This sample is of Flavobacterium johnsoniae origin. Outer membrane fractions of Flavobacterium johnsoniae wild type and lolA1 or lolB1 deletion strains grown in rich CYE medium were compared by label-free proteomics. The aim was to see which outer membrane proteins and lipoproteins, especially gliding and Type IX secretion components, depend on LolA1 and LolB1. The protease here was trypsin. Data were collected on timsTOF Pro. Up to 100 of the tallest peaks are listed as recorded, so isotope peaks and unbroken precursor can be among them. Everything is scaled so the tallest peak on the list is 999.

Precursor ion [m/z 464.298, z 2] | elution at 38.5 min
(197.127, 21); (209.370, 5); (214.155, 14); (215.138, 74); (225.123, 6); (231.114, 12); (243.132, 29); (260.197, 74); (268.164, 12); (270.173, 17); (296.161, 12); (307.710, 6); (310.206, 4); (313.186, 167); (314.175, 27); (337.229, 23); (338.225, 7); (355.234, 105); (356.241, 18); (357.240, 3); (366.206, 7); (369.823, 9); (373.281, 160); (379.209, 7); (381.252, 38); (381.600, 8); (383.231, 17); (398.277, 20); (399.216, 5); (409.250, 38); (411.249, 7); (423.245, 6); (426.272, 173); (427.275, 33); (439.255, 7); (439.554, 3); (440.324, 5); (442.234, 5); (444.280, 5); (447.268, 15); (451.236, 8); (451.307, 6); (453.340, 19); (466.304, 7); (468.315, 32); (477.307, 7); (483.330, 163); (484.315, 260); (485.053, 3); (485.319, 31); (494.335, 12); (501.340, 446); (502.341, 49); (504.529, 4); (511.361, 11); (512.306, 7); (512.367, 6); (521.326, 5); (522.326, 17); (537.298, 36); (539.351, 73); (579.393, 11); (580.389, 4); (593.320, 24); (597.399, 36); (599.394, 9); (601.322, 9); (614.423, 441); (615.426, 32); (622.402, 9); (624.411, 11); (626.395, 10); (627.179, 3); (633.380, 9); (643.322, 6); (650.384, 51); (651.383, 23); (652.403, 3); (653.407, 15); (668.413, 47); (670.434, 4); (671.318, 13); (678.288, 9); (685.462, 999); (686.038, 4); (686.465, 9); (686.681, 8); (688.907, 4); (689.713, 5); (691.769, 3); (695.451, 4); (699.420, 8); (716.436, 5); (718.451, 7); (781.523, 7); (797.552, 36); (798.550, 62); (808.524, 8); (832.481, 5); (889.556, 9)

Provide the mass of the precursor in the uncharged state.
(m/z − 1.00728) × 2 = 926.581 Da.

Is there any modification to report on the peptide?
No reportable modification.

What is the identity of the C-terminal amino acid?
It is lysine (K).

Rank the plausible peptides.
1. ELAIQIIK - 99%

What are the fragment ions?
y_6 = 685.46, y_4 = 501.34, y_5 = 614.42, y_4-NH3 = 484.32, int LAIQ = 426.27, int AIQ = 313.19, y_4-H2O = 483.33, y_3 = 373.28, int IQI = 355.23, a_2 = 215.14, y_2 = 260.20, y_7 = 798.55, b_6-H2O = 650.38, y_4+i = 502.34, y_5-NH3 = 597.40, b_5-H2O = 537.30, int LAIQ+i = 427.28, int IQII = 468.32, y_5+i = 615.43, y_4-NH3+i = 485.32, b_2 = 243.13, b_3 = 314.18, b_6-H2O+i = 651.38, int IQI+i = 356.24, b_3-H2O = 296.16, y_6+i = 686.47, y_7-NH3 = 781.52, b_2-H2O = 225.12

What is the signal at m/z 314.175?
m/z 314.175 is assigned as b_3, that is, the first 3 residues (ELA), charge 1+.

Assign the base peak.
mz=685.462; ion=y_6; description=the last 6 residues (AIQIIK), charge 1+

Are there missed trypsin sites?
No, none.